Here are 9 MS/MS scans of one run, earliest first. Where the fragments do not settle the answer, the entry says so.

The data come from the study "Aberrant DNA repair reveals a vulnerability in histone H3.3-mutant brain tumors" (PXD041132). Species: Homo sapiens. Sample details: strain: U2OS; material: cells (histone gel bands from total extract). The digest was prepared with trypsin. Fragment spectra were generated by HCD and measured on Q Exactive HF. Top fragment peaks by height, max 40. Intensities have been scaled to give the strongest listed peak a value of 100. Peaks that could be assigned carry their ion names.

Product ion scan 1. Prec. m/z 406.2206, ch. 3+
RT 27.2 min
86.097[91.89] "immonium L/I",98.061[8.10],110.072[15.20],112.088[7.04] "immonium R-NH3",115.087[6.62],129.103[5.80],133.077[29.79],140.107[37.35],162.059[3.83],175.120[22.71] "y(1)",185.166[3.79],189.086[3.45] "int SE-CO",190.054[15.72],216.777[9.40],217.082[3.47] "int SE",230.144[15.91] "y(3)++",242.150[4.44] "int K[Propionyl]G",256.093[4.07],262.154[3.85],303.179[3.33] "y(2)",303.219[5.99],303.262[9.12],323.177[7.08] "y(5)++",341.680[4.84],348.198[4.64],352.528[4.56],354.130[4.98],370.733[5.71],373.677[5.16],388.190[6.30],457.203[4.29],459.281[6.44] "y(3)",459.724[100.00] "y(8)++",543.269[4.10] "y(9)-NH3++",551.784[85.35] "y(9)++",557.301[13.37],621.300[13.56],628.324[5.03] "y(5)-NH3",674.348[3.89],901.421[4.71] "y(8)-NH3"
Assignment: IK[Propionyl]GSEADRQR selected as M+1
Reliability: 90%
Share of listed intensity explained: 61%; Cleavages seen: 6 of 9; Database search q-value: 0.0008; Precursor neutral mass: 1215.640 Da (M+1 peak)

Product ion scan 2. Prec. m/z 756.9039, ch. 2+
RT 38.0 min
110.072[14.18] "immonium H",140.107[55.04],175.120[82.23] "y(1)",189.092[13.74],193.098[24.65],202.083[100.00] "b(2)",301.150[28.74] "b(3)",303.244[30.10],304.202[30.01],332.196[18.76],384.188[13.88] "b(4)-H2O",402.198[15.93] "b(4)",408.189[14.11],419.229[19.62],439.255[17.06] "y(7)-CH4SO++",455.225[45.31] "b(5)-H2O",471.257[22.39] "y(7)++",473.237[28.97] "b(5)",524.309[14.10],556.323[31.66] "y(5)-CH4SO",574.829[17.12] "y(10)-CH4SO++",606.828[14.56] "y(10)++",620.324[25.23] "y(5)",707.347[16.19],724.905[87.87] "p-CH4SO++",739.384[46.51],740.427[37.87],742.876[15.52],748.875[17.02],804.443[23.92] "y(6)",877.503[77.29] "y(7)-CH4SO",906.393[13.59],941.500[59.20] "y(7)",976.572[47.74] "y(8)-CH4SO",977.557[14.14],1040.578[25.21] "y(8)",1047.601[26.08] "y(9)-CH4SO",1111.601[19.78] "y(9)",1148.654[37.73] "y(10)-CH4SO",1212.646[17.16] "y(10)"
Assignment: SNVTAVHK[Propionyl]ANIM[Oxidation]R
Reliability: 90%
Share of listed intensity explained: 70%; Cleavages seen: 8 of 12; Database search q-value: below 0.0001; Precursor neutral mass: 1511.793 Da

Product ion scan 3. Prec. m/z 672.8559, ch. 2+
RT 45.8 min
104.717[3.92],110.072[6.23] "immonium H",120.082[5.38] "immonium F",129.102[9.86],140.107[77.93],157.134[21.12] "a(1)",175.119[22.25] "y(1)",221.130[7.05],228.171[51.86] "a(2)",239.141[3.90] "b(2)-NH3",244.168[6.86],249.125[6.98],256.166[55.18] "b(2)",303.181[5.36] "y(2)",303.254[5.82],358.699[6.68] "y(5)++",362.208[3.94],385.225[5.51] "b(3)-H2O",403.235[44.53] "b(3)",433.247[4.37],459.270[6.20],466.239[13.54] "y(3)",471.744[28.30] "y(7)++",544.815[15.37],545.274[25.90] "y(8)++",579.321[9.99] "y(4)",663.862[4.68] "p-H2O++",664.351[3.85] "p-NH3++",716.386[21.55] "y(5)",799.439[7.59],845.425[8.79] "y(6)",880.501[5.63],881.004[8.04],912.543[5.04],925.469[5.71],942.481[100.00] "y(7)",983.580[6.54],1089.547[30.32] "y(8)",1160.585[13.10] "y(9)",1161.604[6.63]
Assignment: K[Propionyl]AFPEHLYQR
Reliability: 70%
Also possible: [Propionyl]-KAFPEHLYQR (20%)
Precursor neutral mass: 1343.697 Da

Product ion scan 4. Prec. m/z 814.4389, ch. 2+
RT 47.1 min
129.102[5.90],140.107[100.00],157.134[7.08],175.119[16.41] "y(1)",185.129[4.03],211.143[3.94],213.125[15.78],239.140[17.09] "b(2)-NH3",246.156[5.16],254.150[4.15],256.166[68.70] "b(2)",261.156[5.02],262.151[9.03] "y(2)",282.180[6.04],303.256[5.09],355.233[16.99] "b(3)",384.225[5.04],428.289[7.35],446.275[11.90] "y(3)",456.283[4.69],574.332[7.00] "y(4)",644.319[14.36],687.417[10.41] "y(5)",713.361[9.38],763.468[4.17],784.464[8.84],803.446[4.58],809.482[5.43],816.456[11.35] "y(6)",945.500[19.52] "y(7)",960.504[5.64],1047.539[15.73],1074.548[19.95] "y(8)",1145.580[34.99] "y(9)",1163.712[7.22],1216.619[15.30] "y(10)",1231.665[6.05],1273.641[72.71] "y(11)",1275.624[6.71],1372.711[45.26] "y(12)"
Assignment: AK[Propionyl]VGAAEEELQK[Propionyl]SR
Reliability: 90%
Share of listed intensity explained: 58%; Cleavages seen: 12 of 13; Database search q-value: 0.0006; Precursor neutral mass: 1626.863 Da

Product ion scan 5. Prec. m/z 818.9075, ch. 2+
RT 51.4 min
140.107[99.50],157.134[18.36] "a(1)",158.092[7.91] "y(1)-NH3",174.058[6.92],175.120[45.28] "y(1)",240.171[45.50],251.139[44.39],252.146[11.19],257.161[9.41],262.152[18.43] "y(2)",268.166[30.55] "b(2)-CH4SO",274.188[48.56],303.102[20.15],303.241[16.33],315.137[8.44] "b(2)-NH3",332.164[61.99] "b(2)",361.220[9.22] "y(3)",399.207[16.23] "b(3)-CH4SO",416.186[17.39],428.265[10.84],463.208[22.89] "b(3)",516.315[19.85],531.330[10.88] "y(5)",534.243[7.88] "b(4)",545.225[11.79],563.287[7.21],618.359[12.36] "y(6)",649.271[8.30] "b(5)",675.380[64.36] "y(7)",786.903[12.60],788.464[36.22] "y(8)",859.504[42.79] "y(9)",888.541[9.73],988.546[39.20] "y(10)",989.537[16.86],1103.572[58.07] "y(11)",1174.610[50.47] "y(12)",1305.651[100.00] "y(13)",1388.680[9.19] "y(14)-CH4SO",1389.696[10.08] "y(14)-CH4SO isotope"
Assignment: [Propionyl]-KM[Oxidation]MADEALGSGLVSR
Reliability: 60%
Also possible: K[Propionyl]M[Oxidation]MADEALGSGLVSR (30%)
Precursor neutral mass: 1635.800 Da

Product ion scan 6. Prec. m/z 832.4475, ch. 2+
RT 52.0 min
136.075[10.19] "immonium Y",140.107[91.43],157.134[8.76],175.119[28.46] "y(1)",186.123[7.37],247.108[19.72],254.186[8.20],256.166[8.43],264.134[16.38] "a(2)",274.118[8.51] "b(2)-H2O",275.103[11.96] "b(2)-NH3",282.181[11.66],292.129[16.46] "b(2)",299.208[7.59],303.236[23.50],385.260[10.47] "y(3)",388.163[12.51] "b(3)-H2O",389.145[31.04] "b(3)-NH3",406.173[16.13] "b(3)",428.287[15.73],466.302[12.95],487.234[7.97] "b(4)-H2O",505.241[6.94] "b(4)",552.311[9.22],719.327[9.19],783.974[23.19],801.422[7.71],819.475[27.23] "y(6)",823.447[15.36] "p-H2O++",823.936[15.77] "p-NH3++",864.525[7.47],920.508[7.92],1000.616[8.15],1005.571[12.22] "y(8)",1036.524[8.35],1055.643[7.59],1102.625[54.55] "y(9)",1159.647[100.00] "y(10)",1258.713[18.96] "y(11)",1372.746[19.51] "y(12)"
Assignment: QYNVGPSVSK[Propionyl]YPLR
Reliability: 90%
Share of listed intensity explained: 59%; Cleavages seen: 8 of 13; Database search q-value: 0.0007; Precursor neutral mass: 1662.880 Da

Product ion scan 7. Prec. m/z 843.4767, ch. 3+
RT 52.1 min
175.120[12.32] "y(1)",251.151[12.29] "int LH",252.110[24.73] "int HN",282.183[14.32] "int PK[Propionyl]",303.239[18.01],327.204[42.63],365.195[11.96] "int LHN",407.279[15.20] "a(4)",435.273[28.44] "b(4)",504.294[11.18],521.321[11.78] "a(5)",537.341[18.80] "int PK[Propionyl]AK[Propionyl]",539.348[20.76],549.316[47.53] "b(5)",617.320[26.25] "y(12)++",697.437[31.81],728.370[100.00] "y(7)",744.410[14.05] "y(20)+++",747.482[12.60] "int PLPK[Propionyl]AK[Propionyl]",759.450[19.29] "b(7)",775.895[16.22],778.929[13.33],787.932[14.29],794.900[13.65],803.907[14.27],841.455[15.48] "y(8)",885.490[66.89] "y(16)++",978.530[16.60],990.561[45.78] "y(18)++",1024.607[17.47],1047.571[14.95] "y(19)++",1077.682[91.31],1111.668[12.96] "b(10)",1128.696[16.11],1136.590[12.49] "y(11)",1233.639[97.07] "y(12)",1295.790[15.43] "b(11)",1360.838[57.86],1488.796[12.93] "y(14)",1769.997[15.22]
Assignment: LALHNPLPK[Propionyl]AK[Propionyl]PGTHLPQGPSSR
Reliability: 90%
Share of listed intensity explained: 62%; Cleavages seen: 11 of 22; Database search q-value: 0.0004; Precursor neutral mass: 2527.408 Da

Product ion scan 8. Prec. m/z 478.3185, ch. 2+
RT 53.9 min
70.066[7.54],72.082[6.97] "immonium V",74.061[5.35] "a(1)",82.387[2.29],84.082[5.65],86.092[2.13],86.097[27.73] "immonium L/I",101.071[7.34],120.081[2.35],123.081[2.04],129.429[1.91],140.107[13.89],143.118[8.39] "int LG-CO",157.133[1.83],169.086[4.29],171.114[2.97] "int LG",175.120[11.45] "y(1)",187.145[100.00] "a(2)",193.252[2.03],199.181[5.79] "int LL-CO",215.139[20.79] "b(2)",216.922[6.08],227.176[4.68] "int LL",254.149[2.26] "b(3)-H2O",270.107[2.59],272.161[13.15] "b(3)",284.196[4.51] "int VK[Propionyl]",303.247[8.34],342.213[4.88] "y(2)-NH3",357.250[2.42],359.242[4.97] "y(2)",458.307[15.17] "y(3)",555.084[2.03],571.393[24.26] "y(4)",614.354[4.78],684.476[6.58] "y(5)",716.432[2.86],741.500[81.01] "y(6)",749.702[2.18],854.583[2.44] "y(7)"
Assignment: TLGLLVK[Propionyl]R
Reliability: 90%
Share of listed intensity explained: 81%; Cleavages seen: 7 of 7; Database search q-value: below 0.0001; Precursor neutral mass: 954.622 Da

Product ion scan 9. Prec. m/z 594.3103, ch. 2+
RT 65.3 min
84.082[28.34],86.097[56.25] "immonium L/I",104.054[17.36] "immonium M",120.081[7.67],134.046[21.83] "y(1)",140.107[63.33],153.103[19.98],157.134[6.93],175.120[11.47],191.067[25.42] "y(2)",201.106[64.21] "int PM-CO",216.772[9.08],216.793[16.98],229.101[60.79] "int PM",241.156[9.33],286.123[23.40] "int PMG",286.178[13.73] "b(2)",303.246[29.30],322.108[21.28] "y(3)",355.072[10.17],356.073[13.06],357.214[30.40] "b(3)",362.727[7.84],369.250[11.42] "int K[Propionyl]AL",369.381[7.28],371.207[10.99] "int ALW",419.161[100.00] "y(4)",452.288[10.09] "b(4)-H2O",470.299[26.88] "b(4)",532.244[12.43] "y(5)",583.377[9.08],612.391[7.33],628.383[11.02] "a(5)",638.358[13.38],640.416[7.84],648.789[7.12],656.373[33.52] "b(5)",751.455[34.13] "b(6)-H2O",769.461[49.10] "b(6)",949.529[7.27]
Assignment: TK[Propionyl]ALWLPMGD
Reliability: 90%
Share of listed intensity explained: 68%; Cleavages seen: 8 of 9; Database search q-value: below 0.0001; Precursor neutral mass: 1186.606 Da